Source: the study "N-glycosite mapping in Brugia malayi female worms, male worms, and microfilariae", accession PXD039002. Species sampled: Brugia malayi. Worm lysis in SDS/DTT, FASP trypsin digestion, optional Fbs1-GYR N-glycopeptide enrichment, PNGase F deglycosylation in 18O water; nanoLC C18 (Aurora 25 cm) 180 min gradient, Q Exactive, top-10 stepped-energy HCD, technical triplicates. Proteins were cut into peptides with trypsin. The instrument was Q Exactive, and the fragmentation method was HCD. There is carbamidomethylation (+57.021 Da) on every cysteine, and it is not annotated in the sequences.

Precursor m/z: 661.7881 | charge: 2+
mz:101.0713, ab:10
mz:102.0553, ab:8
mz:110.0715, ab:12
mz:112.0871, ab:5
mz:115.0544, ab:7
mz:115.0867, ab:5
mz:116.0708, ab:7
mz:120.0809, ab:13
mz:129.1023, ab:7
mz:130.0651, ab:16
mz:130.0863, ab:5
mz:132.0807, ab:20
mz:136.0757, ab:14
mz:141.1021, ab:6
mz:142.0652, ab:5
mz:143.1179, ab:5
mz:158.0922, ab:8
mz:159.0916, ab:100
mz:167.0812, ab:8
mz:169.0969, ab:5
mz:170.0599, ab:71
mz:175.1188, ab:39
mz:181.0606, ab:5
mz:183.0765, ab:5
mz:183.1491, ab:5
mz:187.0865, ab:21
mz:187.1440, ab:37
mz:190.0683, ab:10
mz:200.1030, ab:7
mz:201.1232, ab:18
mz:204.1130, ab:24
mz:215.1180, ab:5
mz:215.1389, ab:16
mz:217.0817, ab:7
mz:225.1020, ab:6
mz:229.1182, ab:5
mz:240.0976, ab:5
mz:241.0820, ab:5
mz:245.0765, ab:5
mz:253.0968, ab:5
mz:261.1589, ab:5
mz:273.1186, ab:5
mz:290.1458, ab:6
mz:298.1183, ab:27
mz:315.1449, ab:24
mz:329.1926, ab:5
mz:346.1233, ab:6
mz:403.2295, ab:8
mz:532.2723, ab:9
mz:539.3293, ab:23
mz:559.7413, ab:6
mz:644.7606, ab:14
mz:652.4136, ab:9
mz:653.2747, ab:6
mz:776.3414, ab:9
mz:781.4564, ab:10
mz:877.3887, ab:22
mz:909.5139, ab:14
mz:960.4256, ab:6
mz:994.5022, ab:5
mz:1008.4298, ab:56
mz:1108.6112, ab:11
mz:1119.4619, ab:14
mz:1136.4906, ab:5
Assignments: 159.0916 immonium W, 1008.4298 y8, 175.1188 y1, 298.1183 b2-NH3, 315.1449 b2, 877.3887 y7, 1119.4619 y9-NH3, 101.0713 immonium Q, 532.2723 y4, 776.3414 y6, 158.0922 y1-NH3, 403.2295 y3, 102.0553 immonium E, 346.1233 int TDE, 653.2747 prec-NH3^2+, 290.1458 y2, 559.7413 y9-H2O^2+, 112.0871 immonium R-NH3, 273.1186 y2-NH3, 1136.4906 y9
Peptide call: WQMTDEELDR
Certainty: 99%
Alternative assignments: none close
Precursor mass error: +0.6 ppm
Intensity explained: 43%
Bond coverage: 8 of 9
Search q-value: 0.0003
Protein: Bm5116 (Bm1_29220, A0A0K0JHL4)
Taxon: Brugia malayi
Precursor neutral mass: 1321.562 Da